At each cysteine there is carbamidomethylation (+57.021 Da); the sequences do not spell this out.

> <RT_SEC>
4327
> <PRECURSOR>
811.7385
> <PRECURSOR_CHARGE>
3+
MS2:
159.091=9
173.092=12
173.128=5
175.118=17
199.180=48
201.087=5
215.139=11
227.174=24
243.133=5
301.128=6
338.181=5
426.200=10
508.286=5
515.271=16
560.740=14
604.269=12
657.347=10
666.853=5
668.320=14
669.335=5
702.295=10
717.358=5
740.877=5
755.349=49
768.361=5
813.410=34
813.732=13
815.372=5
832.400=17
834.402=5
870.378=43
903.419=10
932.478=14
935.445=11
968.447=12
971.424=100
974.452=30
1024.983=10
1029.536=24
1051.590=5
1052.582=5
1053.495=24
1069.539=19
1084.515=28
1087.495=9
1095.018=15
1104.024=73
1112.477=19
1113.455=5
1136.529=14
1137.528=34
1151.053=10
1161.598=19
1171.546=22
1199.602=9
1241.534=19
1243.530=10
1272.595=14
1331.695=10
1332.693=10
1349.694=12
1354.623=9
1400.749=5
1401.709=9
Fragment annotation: 175.118 y1 +R, 338.181 y2 +Y, 508.286 y4 +AV, 668.320 y5 +C, 755.349 y6 +S, 870.378 y7 +D, 971.424 y8 +T, 1084.515 y9 +I, 1171.546 y10 +S, 1272.595 y11 +T, 968.447 y16^2, 1024.983 y17^2 +L, 1053.495 y18^2 +G, 1104.024 y19^2 +T, 227.174 b2 +LL, 1349.694 b12, 1095.018 y19-18^2, 1331.695 b12-18, 1332.693 b12-17, 666.853 b12-17^2, 199.180 a2, 215.139 internal-LT
Peptide: LLTGLYRDTQTSITDSCAVYR
ID confidence: 99%
Mods: only the fixed ones
Mass error: -2.8 ppm
Explained intensity: 53%
Precursor neutral mass: 2432.194 Da
Order not shown by the fragments: Y6-Q10, A18-V19

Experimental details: The analysed material came from Homo sapiens. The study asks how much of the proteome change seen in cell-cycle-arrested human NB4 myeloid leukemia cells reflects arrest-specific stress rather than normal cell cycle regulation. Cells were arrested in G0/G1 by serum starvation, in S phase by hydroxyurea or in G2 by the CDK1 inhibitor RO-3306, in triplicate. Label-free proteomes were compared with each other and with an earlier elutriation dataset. Proteins were subjected to digestion with trypsin. Fragmentation mode: HCD.